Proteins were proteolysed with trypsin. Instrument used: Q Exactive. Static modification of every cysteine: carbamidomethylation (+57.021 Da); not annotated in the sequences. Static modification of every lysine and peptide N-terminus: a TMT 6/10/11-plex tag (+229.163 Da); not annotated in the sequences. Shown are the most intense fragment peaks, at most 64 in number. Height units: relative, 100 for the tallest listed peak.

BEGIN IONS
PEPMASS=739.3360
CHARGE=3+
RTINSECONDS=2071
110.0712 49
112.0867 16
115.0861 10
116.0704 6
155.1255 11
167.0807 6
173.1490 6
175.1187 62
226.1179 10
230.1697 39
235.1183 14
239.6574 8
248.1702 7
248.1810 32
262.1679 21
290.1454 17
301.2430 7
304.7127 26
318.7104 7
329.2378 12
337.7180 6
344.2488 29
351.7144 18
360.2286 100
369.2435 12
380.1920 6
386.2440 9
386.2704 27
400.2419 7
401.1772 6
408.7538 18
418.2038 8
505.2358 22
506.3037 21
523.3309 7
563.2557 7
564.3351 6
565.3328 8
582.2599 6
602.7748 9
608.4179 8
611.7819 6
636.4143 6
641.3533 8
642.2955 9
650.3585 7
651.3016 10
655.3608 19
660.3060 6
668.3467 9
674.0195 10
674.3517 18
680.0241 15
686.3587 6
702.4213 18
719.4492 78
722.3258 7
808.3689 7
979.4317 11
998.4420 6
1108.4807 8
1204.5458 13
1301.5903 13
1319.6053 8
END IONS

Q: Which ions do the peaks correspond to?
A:
  175.1187 y1
  418.2038 y3
  505.2358 y4
  642.2955 y5
  386.2704 b1
  523.3309 b2
  262.1679 b2^2
  636.4143 b3
  318.7104 b3^2
  401.1772 y3-NH3
  722.3258 y6-NH3
  808.3689 y7-H3PO4
  979.4317 y9-H3PO4
  1204.5458 y11-H3PO4
  602.7748 y11-H3PO4^2
  1301.5903 y12-H3PO4
  651.3016 y12-H3PO4^2
  506.3037 b2-NH3
  719.4492 b4-H3PO4
  360.2286 b4-H3PO4^2
  408.7538 b5-H3PO4^2
  608.4179 a3
  226.1179 internal PQ
  235.1183 internal PH
  380.1920 internal PPQG
  110.0712 Imm-H
  112.0867 Imm-R-NH3
  230.1697 cleaved tag

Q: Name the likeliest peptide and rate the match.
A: RHLT[Phospho]PPQGNS[Phospho]PHSNER
How sure: 0.99

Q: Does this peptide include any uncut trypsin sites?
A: Missed cleavages: 1; C-terminal to R1.